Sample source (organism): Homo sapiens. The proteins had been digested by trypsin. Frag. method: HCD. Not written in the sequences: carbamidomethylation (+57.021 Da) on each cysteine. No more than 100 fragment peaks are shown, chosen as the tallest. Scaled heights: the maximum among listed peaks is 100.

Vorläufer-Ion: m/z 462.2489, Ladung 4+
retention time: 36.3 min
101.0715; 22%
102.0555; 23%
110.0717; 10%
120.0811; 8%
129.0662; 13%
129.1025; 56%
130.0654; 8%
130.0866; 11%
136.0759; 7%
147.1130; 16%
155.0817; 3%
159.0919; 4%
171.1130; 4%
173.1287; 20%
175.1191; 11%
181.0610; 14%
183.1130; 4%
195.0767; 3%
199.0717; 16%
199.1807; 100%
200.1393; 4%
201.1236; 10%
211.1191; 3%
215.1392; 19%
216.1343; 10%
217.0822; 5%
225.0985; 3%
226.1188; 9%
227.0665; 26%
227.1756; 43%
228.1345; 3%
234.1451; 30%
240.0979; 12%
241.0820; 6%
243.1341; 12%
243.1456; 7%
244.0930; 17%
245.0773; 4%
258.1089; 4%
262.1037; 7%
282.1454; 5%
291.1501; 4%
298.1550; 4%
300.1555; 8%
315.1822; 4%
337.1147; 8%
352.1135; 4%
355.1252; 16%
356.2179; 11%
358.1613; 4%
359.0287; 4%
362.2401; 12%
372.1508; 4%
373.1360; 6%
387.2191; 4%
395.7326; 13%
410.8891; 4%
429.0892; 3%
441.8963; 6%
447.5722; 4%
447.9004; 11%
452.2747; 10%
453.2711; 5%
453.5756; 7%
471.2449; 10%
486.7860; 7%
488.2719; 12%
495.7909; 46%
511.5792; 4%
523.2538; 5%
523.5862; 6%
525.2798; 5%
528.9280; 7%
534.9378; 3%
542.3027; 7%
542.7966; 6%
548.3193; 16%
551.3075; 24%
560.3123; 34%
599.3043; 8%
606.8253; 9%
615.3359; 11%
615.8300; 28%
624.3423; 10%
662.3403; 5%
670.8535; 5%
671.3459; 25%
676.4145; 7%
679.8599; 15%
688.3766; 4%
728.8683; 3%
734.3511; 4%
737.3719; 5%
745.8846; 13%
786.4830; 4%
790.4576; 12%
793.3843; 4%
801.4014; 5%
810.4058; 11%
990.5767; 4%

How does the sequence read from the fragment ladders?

The uncharged mass of the precursor at m/z 462.2489 (4+) is 1844.966 Da.

From a start of water plus a proton (19.018), the y ions read from the C-terminal end:
y1 147.1130: +128.0952 = K
y2 234.1451: +87.0321 = S
y3 362.2401: +128.0950 = K
y4 548.3193: +186.0792 = W
y5 676.4145: +128.0952 = K
y6 790.4576: +114.0431 = N
y8 990.5767: +200.1191 = perhaps L/I + S, or T + V (order unknown)
Final y -> MH+: 855.40 = a gap, not read here

We read the b series from the N-terminus, starting from a proton (1.007):
b2 227.1756: +226.1683 = perhaps L/I + L/I
b3 356.2179: +129.0423 = E
b4 471.2449: +115.0270 = D
b5 599.3043: +128.0594 = Q

Given the precursor mass, the b ion at 599.3043 and the y ion at 990.5767 break bonds that are 257.10 apart: perhaps A + W, or C(+57.02) + P, or E + Q (order unknown)

Result: [226.1683 Da]EDQ[257.10 Da][200.1191 Da]NKWKSK, incomplete where a mass is shown.

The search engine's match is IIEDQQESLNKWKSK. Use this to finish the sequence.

226.1683 = II (calculated 226.168)
257.10 = QE (calculated 257.101)
200.1191 = SL (calculated 200.116)
Total: 1844.963 Da calculated, 1844.966 Da from the precursor.

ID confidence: confident, 99%
Peaks accounted for: 101.0715 -> imm Q | 102.0555 -> imm E | 129.1025 -> y1-H2O+ | 130.0866 -> y1-NH3+ | 147.1130 -> y1+ | 159.0919 -> imm W | 173.1287 -> internal SL-CO | 183.1130 -> internal SL-H2O | 199.0717 -> internal ES-H2O | 199.1807 -> a2+ | 200.1393 -> internal LN-CO | 201.1236 -> internal SL | 215.1392 -> internal IE-CO | 216.1343 -> y2-H2O+ | 217.0822 -> internal ES | 227.0665 -> internal ED-H2O | 227.1756 -> b2+ | 228.1345 -> internal LN | 234.1451 -> y2+ | 240.0979 -> internal QE-H2O | 243.1341 -> internal IE | 243.1456 -> internal NK | 244.0930 -> internal DQ | 245.0773 -> internal ED | 258.1089 -> internal QE | 315.1822 -> internal KW | 355.1252 -> internal EDQ-H2O | 356.2179 -> b3+ | 358.1613 -> internal IED | 362.2401 -> y3+ | 372.1508 -> internal DQQ | 373.1360 -> internal EDQ | 387.2191 -> y6-NH3++ | 395.7326 -> y6++ | 452.2747 -> y7++ | 471.2449 -> b4+ | 486.7860 -> y8-H2O++ | 495.7909 -> y8++ | 548.3193 -> y4+ | 551.3075 -> y9-H2O++ | 560.3123 -> y9++ | 599.3043 -> b5+ | 615.3359 -> y10-H2O++ | 615.8300 -> y10-NH3++ | 624.3423 -> y10++ | 676.4145 -> y5+ | 679.8599 -> y11-NH3++ | 688.3766 -> y11++ | 737.3719 -> y12-NH3++ | 745.8846 -> y12++ | 790.4576 -> y6+ | 801.4014 -> y13-H2O++ | 810.4058 -> y13++ | 990.5767 -> y8+